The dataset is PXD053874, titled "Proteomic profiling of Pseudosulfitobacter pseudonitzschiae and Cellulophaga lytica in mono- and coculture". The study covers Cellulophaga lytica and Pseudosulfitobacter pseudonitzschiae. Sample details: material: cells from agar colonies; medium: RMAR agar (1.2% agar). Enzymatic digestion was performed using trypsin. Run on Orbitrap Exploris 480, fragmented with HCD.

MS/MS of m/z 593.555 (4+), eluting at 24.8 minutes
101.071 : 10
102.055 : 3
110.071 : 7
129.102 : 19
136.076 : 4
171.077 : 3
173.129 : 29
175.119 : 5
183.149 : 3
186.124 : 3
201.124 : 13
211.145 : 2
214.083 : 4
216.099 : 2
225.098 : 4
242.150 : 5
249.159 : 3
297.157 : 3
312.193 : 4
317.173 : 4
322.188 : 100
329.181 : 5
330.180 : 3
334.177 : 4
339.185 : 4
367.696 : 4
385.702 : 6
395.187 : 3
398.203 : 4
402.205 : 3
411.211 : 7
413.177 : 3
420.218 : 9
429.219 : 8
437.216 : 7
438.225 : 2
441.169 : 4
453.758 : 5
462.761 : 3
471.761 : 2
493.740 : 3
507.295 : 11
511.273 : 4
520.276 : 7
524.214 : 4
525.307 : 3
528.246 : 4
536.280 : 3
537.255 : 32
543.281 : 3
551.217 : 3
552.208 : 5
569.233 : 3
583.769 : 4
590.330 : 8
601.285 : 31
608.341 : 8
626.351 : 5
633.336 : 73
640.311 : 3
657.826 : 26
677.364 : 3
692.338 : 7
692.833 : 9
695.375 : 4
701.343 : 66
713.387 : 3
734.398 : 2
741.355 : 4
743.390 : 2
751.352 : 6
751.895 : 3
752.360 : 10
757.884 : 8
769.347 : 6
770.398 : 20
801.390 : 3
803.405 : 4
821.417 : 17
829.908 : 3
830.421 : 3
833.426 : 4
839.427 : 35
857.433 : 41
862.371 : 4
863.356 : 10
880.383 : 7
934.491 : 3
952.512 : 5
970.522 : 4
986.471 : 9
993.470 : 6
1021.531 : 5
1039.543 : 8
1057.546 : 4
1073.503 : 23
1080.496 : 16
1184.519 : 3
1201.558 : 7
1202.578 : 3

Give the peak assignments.
Q immonium = 101.071; a1 = 102.055; H immonium = 110.071; int SI-CO = 173.129; y1 = 175.119; int PL-CO = 183.149; int GK = 186.124; int SI = 201.124; int PL = 211.145; int QS = 216.099; int SH = 225.098; int LQ = 242.150; b3-H2O = 297.157; int PLT = 312.193; y5²⁺ = 317.173; y2 = 322.188; int SLQ = 329.181; b8²⁺ = 385.702; b4-NH3 = 395.187; b9-H2O²⁺ = 420.218; b9²⁺ = 429.219; y3 = 437.216; y8²⁺ = 493.740; b5-H2O = 507.295; b11-H2O²⁺ = 520.276; b5 = 525.307; y9-H2O²⁺ = 528.246; y4 = 536.280; y9²⁺ = 537.255; int PLTSGS = 543.281; y10²⁺ = 601.285; b6-H2O = 608.341; b6 = 626.351; y5 = 633.336; y11²⁺ = 657.826; y12-H2O²⁺ = 692.338; y12-NH3²⁺ = 692.833; b7-H2O = 695.375; y12²⁺ = 701.343; b7 = 713.387; b15²⁺ = 757.884; b8 = 770.398; y15²⁺ = 829.908; b9-H2O = 839.427; b9 = 857.433; b10-H2O = 952.512; b10 = 970.522; y8 = 986.471; b11-H2O = 1039.543; b11 = 1057.546; y9 = 1073.503; y10-NH3 = 1184.519; y10 = 1201.558

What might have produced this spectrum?
EGKPLTSGSISLQSESHPVDFR
P(correct): 99%

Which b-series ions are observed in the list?
b5, b6, b7, b8, b9, b10, b11 and b15.

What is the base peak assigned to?
At m/z 322.188: y2, corresponding to the last 2 residues (FR), charge 1+.

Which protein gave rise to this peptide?
3-keto-alpha-glucoside-1,2-lyase/3-keto-2-hydroxy-glucal hydratase domain-containing protein (Celly_1915, F0RD37, Cellulophaga lytica), residues 223 to 244.